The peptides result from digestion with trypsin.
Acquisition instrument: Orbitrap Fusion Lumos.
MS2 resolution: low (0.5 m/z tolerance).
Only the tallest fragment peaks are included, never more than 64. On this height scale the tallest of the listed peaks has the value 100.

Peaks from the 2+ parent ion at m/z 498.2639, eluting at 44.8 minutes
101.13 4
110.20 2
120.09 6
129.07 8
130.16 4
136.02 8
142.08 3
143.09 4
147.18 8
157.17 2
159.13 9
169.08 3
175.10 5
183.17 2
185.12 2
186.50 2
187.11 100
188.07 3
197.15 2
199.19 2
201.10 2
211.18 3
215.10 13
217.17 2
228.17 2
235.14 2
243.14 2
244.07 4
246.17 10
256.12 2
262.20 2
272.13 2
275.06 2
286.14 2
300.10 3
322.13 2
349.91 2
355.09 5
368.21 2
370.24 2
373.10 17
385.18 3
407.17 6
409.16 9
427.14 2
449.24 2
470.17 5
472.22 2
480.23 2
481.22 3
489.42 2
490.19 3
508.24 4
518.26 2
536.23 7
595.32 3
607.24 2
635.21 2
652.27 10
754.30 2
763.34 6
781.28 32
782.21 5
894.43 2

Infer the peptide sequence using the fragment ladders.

The precursor has m/z 498.2639 and charge 2+, which gives a neutral mass of 994.513 Da.

y-ion ladder, read starting at the C-terminus, from H2O plus a proton (19.018):
y1 147.18: +128.16 = K/Q
y2 246.17: +98.99 = V
y3 409.16: +162.99 = Y
y4 595.32: +186.16 = W
y5 652.27: +56.95 = G
y6 781.28: +129.01 = E
Intact peptide (MH+) less the final y ion: 214.24 = a gap that may be D + V, or L/I + T (this step gives no order)

Partial sequence: [214.24]EGWYV(K/Q).

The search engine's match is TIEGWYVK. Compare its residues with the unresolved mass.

214.24 = TI (calculated 214.132)
Whole peptide: calculated 994.512 Da, measured 994.513.

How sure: 0.99
Explained peaks: 187.11 [a2] | 781.28 [y6] | 373.10 [a4] | 215.10 [b2] | 652.27 [y5] | 246.17 [y2] | 159.13 [imm(W)] | 409.16 [y3] | 129.07 [y1-H2O] | 136.02 [imm(Y)] | 147.18 [y1] | 763.34 [y6-H2O] | 782.21 [y6 iso1] | 595.32 [y4] | 635.21 [y5-NH3]